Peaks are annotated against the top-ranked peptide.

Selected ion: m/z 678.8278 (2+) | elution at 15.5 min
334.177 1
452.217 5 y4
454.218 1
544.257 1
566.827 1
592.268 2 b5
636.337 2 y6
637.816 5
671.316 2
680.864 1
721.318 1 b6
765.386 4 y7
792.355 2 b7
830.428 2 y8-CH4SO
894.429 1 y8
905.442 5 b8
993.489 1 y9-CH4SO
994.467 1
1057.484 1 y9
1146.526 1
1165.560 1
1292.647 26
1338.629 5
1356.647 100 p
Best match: KGNYEEAISM[Oxidation]AK (probable, 90%)
Modified residues: oxidation on M10
Elemental formula: C57H93N15O21S
Error: +1.4 ppm
Matched intensity: 73%
Cleavages seen: 6 of 11
Protein: Outer membrane protein assembly factor BamD (comL, Q57C87)
Protein positions: 97-108
Species: Brucella abortus
Observed mass: 1355.641 Da
Residues the ladder does not order: K1-N3, S9-K12

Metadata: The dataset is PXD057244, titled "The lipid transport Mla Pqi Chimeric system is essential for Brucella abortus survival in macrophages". Biological source: Brucella abortus. Experimental condition: material: cell lysate; extract: Strep-tag affinity pull-down of MpcA (MagStrep XT beads). enzyme=trypsin. These spectra were measured on timsTOF Pro.